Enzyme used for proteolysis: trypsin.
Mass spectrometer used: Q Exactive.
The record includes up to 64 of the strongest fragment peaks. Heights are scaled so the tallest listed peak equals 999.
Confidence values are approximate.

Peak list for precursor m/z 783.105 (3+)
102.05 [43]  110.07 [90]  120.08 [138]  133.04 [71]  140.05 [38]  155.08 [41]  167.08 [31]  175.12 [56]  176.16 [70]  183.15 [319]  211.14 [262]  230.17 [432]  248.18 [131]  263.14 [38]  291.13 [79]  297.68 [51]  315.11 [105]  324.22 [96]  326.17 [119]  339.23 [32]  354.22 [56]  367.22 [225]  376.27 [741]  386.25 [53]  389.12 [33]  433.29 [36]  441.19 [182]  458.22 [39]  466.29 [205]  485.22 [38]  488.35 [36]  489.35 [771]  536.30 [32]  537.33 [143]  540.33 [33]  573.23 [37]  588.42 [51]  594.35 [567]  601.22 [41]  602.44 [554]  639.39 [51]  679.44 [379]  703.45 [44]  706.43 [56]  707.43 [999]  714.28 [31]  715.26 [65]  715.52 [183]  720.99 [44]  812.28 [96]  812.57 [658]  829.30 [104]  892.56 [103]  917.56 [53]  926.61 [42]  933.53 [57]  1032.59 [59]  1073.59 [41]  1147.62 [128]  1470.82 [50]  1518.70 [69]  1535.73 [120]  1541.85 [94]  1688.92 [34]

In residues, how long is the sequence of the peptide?
Residue count: 17.

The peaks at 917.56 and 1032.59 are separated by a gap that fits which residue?
Spacing 115.03 -> aspartate (D), residue mass 115.03.

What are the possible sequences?
[TMT6plex]-HVAGIPLDDC[Carbamidomethyl]NNPLLLK[TMT6plex], probability 99%

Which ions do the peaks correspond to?
immonium H at 110.07, immonium C(cam) at 133.04, IP-CO internal at 183.15, IP internal at 211.14, whole tag at 230.17, b4²⁺ at 297.68, IPL internal at 324.22, PLD internal at 326.17, a1 at 339.23, b5²⁺ at 354.22, b1 at 367.22, y1 at 376.27, C[Carbamidomethyl]NN internal at 389.12, PLDD internal at 441.19, b2 at 466.29, y2 at 489.35, b3 at 537.33, b4 at 594.35, PLDDC[Carbamidomethyl] internal at 601.22, y3 at 602.44, a5 at 679.44, b5 at 707.43, PLDDC[Carbamidomethyl]N internal at 715.26, y4 at 715.52, y5 at 812.57, b7 at 917.56, y6 at 926.61, b8 at 1032.59, b9 at 1147.62, b12-NH3 at 1518.70, b12 at 1535.73

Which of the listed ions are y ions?
y1, y2, y3, y4, y5 and y6.

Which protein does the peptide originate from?
Dystroglycan 1 (NEMVEDRAFT_v1g244701, A7SEJ5), residues 1588 to 1604.

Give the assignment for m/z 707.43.
m/z 707.43 corresponds to b5, i.e. the first 5 residues (HVAGI), charge 1+.

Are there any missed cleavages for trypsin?
The peptide contains none.